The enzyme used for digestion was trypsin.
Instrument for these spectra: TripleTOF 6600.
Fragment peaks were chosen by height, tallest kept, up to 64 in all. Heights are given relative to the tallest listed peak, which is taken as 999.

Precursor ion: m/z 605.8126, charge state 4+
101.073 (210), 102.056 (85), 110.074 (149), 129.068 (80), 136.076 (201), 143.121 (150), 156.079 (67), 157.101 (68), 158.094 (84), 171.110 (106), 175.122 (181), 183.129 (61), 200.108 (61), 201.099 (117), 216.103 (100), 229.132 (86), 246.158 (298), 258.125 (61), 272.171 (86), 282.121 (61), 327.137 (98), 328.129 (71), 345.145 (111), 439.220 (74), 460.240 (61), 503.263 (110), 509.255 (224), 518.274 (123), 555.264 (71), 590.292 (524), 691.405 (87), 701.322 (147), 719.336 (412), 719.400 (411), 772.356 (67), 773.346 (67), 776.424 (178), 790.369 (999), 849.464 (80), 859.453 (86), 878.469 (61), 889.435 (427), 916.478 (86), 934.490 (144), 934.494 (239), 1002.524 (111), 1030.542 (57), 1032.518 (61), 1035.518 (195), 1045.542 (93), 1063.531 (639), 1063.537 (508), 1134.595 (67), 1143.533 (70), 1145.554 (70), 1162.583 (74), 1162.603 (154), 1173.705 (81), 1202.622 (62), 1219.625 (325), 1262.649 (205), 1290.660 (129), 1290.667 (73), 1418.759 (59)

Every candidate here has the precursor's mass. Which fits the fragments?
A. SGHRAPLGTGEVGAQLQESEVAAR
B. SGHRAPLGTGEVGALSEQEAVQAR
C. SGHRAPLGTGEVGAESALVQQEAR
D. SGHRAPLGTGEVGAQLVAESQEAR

SGHRAPLGTGEVGAQLVAESQEAR, labeled D. Tally of matched b and y ions: 13 for A, 11 for B, 12 for C and 17 for D.

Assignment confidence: secure
Identified fragments: 790.369 -> y7 | 1063.531 -> b11 | 590.292 -> y5 | 889.435 -> y8 | 719.336 -> y6 | 719.400 -> b7 | 1219.625 -> b13 | 246.158 -> y2 | 509.255 -> b5 | 101.073 -> immonium Q | 175.122 -> y1 | 776.424 -> b8 | 1162.603 -> b12 | 701.322 -> y6-18 | 934.490 -> b10 | 1290.660 -> b14 | 345.145 -> internal-ESQ | 1002.524 -> y9 | 503.263 -> y4 | 691.405 -> a7 | 916.478 -> b10-18 | 229.132 -> y2-17 | 859.453 -> b9-18 | 102.056 -> immonium E | 158.094 -> y1-17 | 129.068 -> internal-GA | 772.356 -> y7-18 | 773.346 -> y7-17 | 282.121 -> b3